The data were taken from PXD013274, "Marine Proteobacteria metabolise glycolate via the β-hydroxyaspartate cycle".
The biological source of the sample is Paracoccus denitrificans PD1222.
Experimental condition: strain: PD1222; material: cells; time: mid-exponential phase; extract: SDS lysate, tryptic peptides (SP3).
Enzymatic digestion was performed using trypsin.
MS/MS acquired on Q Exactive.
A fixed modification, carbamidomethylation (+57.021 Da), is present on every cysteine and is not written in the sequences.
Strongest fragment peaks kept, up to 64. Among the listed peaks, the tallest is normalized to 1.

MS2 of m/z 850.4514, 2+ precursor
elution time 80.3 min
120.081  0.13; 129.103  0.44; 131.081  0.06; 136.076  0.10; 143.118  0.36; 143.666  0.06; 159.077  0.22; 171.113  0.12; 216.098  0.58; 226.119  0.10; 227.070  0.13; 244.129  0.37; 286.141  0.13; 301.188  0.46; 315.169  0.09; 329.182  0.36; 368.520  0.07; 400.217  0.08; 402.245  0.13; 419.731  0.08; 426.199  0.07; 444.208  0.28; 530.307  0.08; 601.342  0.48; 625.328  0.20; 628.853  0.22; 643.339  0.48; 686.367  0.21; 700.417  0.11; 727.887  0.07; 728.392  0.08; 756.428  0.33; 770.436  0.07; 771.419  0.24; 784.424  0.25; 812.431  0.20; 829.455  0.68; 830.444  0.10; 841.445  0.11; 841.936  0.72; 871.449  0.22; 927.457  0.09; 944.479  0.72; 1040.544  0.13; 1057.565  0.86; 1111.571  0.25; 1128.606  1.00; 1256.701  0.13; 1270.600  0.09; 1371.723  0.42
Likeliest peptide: SAGIDKAIDEVAQRLN [99%]
Mods: none
Monoisotopic mass: 1698.8901 Da
Mass error: -1.1 ppm
Precursor neutral mass: 1698.888 Da
Order taken from the database: S1-A2
Fragment matches: 402.245 = y(3), 530.307 = y(4), 601.342 = y(5), 700.417 = y(6), 829.455 = y(7), 944.479 = y(8), 1057.565 = y(9), 1128.606 = y(10), 1256.701 = y(11), 628.853 = y(11) 2+, 1371.723 = y(12), 686.367 = y(12) 2+, 771.419 = y(14) 2+, 159.077 = b(2), 216.098 = b(3), 329.182 = b(4), 444.208 = b(5), 643.339 = b(7), 756.428 = b(8), 871.449 = b(9), 727.887 = b(14) 2+, 784.424 = b(15) 2+, 812.431 = y(7)-NH3, 927.457 = y(8)-NH3, 1040.544 = y(9)-NH3, 1111.571 = y(10)-NH3, 426.199 = b(5)-H2O, 625.328 = b(7)-H2O, 131.081 = a(2), 301.188 = a(4), 841.445 = precursor-H2O 2+, 841.936 = precursor-NH3 2+, 143.118 = internal GI-CO, 171.113 = internal GI, 244.129 = internal DK, 286.141 = internal GID, 315.169 = internal DKA, 728.392 = b(14) 2+ M+1